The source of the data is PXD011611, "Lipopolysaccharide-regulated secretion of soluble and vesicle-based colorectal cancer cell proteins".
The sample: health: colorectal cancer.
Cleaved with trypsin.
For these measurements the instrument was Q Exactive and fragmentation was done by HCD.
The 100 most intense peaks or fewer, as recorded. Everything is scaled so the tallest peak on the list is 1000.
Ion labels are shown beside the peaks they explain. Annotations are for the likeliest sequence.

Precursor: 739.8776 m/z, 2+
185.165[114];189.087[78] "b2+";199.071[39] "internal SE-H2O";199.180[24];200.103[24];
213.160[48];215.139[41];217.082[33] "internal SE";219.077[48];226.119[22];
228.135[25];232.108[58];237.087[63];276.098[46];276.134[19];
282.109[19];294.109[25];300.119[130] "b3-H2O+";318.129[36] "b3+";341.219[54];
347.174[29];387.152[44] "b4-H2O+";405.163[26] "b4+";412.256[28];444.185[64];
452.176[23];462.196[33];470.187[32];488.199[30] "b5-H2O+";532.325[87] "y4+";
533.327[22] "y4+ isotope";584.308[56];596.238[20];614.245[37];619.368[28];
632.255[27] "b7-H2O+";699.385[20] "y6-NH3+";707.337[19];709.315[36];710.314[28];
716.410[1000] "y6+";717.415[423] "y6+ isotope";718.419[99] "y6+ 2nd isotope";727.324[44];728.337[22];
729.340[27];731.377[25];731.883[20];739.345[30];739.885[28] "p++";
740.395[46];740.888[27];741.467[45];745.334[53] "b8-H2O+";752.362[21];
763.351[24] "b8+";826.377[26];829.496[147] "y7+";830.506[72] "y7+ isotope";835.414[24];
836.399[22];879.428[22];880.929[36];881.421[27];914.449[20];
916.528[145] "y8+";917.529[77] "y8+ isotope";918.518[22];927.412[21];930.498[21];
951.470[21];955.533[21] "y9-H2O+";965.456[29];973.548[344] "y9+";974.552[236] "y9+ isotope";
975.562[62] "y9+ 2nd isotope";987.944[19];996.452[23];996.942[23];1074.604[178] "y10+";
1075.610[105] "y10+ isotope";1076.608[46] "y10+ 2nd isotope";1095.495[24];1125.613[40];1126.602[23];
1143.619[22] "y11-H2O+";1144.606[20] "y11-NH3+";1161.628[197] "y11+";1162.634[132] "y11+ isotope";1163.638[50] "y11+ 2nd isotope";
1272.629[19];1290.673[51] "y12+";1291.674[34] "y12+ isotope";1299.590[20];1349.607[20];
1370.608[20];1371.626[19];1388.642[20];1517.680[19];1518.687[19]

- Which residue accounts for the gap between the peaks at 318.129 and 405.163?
  Gap: 87.034 | Match: serine (S) | Residue mass: 87.032

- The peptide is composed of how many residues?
  Number of residues: 14.

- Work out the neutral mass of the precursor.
  It is 1477.741 Da, since (m/z − 1.00728) × 2 gives that value.

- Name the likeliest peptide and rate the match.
  TSESTGSLPSPFLR (almost certain, 99%)

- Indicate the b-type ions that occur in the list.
  b2, b3, b4 and b8.